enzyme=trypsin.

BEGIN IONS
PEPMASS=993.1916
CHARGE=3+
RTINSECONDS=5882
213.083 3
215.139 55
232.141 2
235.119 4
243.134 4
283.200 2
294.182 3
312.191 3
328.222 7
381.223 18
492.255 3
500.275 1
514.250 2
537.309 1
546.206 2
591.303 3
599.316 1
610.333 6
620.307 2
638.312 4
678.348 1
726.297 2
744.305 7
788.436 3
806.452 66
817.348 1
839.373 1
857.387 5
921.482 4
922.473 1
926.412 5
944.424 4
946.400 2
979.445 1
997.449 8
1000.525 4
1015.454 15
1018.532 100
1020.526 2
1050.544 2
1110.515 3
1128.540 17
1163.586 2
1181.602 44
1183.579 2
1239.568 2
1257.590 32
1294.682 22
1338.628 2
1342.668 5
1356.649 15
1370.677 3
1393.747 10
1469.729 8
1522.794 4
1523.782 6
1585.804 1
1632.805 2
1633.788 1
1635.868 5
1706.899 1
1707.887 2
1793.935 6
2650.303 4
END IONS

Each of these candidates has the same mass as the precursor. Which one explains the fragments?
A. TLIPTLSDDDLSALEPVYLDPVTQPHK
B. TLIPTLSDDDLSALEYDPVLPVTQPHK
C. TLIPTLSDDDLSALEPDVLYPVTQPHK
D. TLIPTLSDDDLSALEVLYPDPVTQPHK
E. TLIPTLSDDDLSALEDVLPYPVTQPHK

Result: D, TLIPTLSDDDLSALEVLYPDPVTQPHK.

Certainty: 0.90
Identified fragments:
215.139: b2
235.119: internal PH
243.134: internal LE
294.182: internal IPT-H2O
312.191: internal IPT
328.222: b3
381.223: y3
492.255: y4-NH3
514.250: internal PTLSD
591.303: y10++
610.333: y5
638.312: internal PDPVTQ
788.436: y7-H2O
806.452: y7
921.482: y8
1000.525: y9-H2O
1018.532: y9
1163.586: y10-H2O
1181.602: y10
1294.682: y11
1342.668: b13
1393.747: y12
1522.794: y13
1635.868: y14
1706.899: y15
1793.935: y16
2650.303: y24